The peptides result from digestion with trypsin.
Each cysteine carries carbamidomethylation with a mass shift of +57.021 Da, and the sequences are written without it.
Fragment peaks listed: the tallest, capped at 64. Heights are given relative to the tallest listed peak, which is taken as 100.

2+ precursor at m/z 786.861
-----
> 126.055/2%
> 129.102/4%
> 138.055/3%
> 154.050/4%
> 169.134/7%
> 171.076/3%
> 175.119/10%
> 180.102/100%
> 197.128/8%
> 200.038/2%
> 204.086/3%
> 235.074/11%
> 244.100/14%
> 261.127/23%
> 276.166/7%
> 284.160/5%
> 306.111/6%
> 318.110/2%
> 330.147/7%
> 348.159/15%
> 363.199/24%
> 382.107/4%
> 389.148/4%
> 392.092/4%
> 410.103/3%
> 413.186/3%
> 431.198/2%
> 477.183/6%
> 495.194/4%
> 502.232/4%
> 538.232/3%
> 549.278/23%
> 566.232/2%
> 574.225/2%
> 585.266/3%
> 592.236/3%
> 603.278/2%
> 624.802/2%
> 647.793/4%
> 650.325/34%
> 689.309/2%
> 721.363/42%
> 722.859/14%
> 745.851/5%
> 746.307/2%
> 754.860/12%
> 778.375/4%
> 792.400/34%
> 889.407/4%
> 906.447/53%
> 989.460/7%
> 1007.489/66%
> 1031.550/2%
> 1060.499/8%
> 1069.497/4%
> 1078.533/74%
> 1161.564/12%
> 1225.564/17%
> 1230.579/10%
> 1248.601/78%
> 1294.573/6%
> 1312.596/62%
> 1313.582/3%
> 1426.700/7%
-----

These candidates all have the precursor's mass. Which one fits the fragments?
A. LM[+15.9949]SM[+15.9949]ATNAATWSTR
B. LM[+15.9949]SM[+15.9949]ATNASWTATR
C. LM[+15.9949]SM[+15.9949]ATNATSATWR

Final answer: A, LM[+15.9949]SM[+15.9949]ATNAATWSTR. Match counts for b and y ions: 16 for A, 13 for B and 12 for C.

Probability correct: 99%
Annotated peaks:
y1 175.12
y2 276.17
y3 363.20
y4 549.28
y5 650.33
y6 721.36
y7 792.40
y8 906.45
y9 1007.49
y10 1078.53
y11 1225.56
y12 1312.60
b2 261.13
b3 348.16
b4 495.19
b5 566.23
y11-CH4SO 1161.56
y12-CH4SO 1248.60
y12-H2O++ 647.79
b2-CH4SO 197.13
b3-CH4SO 284.16
b3-H2O 330.15
b4-CH4SO 431.20
b4-H2O 477.18
b5-CH4SO 502.23
b6-CH4SO 603.28
prec-CH4SO++ 754.86
internal-M[+15.9949]S 235.07
internal-SM[+15.9949]A 306.11
internal-M[+15.9949]SM[+15.9949] 382.11